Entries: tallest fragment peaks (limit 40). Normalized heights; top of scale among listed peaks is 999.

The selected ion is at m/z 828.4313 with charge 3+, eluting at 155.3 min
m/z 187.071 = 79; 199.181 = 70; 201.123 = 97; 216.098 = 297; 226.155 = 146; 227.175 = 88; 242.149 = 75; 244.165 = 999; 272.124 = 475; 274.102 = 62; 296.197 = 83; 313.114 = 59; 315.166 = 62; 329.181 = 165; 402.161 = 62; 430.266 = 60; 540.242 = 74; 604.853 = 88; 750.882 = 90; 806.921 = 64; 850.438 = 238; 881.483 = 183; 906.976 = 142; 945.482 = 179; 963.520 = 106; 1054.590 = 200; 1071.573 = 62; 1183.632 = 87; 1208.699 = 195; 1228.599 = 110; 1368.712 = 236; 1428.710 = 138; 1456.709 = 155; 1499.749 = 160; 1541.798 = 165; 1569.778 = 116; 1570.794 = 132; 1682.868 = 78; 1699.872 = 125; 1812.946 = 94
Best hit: GVDASQIISLMGQEPERIESVPK (prob. 99%)
Calculated mass: 2482.2737 Da; Error: -0.7 ppm; Intensity explained: 69%; Bond coverage: 11 of 22; Observed mass: 2482.272 Da
Assignments: DA internal 187.071; II-CO internal 199.181; IS internal 201.123; SQ internal 216.098; y2-H2O 226.155; II internal 227.175; QI internal 242.149; y2 244.165; b3 272.124; DAS internal 274.102; SQI internal 329.181; DASQ internal 402.161; y4 430.266; b6-H2O 540.242; y14++ 806.921; y15++ 850.438; y16++ 906.976; y17++ 963.520; y9 1054.590; y10 1183.632; y12 1368.712; y13 1499.749; y15 1699.872; y16 1812.946

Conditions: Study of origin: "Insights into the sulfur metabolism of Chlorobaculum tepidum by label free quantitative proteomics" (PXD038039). The sample was sourced from Chlorobaculum tepidum TLS. Sample details: material: whole cell lysate; time: 40 hours post incubation. Proteolytic enzyme: trypsin. Fragmentation method: HCD.